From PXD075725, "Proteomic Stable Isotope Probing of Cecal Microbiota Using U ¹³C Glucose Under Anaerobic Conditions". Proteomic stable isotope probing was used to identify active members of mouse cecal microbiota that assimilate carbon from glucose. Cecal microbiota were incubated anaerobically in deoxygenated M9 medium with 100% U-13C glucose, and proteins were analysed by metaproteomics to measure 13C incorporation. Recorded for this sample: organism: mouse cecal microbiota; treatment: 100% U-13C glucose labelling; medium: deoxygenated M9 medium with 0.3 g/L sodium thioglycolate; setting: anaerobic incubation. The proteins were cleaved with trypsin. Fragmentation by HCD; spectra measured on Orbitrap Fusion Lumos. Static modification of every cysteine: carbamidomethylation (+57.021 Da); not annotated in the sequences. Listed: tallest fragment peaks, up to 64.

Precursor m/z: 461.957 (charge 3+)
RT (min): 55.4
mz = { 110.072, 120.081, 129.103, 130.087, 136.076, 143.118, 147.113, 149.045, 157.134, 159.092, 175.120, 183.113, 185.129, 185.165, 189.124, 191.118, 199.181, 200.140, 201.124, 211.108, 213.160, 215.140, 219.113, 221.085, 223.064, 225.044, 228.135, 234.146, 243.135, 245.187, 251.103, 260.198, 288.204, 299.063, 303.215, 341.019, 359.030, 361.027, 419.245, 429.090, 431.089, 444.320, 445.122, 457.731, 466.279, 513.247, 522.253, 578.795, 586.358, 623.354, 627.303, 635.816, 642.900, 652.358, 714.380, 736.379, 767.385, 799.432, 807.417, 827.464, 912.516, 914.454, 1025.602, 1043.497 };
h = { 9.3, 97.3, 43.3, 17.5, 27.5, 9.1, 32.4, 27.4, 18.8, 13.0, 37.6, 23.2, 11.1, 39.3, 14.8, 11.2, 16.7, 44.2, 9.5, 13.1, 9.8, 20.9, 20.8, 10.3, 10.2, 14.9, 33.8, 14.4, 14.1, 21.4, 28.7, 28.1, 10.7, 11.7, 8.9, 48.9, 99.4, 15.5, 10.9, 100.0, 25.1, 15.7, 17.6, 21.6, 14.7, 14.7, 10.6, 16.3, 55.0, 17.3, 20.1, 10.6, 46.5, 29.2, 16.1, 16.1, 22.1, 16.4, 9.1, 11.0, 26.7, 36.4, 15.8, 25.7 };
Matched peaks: 147.113: y1 +K | 260.198: y2 +I | 444.320: y4 +AI | 586.358: y10²⁺ | 642.900: y11²⁺ +L | 213.160: b2 +VL | 714.380: b6 | 827.464: b7 +I | 129.103: y1-H2O | 130.087: y1-NH3 | 185.165: a2
Best candidate: VLTREDIIAIIK (prob. 99%)
Chemical formula: C63H114N16O18 | Calculated monoisotopic mass: 1382.8497 Da | Explained intensity: 20% | Backbone bonds with an ion: 7 of 11 | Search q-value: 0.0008 | Observed mass: 1382.849 Da | Order not fixed by the main ion series: T3-D6, A9-I10